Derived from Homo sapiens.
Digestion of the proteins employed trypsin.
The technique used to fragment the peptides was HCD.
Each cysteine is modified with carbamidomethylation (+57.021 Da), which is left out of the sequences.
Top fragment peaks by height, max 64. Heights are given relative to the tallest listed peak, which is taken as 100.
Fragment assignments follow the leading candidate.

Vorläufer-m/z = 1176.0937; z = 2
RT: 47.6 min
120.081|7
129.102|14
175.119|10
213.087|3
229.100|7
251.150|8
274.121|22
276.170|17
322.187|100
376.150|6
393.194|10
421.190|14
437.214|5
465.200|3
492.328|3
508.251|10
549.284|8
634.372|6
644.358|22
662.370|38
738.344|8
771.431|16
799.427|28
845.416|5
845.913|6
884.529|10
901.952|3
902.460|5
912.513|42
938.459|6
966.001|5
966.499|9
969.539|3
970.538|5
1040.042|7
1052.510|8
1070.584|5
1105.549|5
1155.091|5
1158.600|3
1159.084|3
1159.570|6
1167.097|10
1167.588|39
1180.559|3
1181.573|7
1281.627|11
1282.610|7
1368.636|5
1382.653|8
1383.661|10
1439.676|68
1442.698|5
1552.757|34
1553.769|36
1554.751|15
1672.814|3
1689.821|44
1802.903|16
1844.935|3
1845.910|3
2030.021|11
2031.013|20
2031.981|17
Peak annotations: 175.119 y1 +R, 322.187 y2 +F, 437.214 y3 +D, 508.251 y4 +A, 738.344 y6 +TE, 938.459 y8 +SL, 1052.510 y9 +N, 1180.559 y10 +Q, 1382.653 y12 +TT, 1439.676 y13 +G, 1552.757 y14 +L, 1689.821 y15 +H, 845.416 y15(2+), 1802.903 y16 +L, 901.952 y16(2+), 966.001 y17(2+) +K, 274.121 b3 +AAM, 421.190 b4 +F, 549.284 b5 +K, 662.370 b6 +L, 799.427 b7 +H, 912.513 b8 +L, 969.539 b9 +G, 1070.584 b10 +T, 2030.021 b19, 644.358 b6-18, 393.194 a4, 634.372 a6, 771.431 a7, 1167.097 precursor-18(2+), 1167.588 precursor-17(2+), 251.150 int. LH, 276.170 int. FK, 492.328 int. KLHL, 120.081 Imm-F, 845.913 y15(2+) iso1, 902.460 y16(2+) iso1, 966.499 y17(2+) iso1, 1383.661 y12 iso1, 1553.769 y14 iso1, 2031.013 b19 iso1
Possible sequences:
* AAMFKLHLGTTQNSLTEADFR | 99%
Mods: none; Chemical formula: C103H163N29O32S; Calculated monoisotopic mass: 2350.1740 Da; Bond coverage: 16 of 20; Protein: Vacuolar protein sorting-associated protein 4B (VPS4B, O75351); Precursor neutral mass: 2350.173 Da; Residues whose order the peaks leave open: A1-M3, S14-L15, T16-E17